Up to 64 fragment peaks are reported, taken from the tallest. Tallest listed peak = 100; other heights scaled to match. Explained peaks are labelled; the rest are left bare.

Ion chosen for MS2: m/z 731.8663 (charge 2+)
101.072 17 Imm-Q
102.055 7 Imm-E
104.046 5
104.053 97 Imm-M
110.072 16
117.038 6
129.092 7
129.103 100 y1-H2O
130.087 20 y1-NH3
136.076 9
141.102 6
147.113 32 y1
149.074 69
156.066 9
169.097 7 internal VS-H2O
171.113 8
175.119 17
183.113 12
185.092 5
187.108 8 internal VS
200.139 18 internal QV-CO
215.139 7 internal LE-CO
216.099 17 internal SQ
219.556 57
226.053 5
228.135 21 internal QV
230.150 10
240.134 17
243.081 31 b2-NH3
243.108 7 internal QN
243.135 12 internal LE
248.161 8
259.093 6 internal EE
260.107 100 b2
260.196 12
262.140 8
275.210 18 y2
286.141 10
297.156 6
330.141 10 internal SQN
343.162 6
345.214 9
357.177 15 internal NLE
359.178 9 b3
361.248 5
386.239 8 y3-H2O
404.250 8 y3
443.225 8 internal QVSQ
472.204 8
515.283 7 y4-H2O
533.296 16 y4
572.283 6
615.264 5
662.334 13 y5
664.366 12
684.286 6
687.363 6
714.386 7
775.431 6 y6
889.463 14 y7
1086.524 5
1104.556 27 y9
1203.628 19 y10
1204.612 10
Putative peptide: MQVSQNLEEEKK, 99%
Formula: C60H103N17O23S
Share of listed intensity explained: 64%
Bonds covered: 9 of 11
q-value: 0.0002
Source protein: Chitin biosynthesis protein CHS5 (CHS5, Q12114)
Location: 47-58
Stretches of unproven order: M1-Q2, S4-Q5

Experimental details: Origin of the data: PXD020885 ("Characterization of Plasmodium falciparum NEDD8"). Derived from Saccharomyces cerevisiae. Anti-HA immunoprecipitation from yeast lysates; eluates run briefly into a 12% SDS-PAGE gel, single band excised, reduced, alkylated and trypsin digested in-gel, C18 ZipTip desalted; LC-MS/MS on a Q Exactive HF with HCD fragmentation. Sample conditions: strain: BY4741; material: anti-HA immunoprecipitate of cell lysate; genotype: rub1 deletion expressing HA-tagged P. falciparum NEDD8; treatment: anti-HA immunoprecipitation; medium: YPD; extract: in-gel tryptic digest. Protease for the digest: trypsin. The measurements used Q Exactive HF as the mass spectrometer and HCD for fragmentation.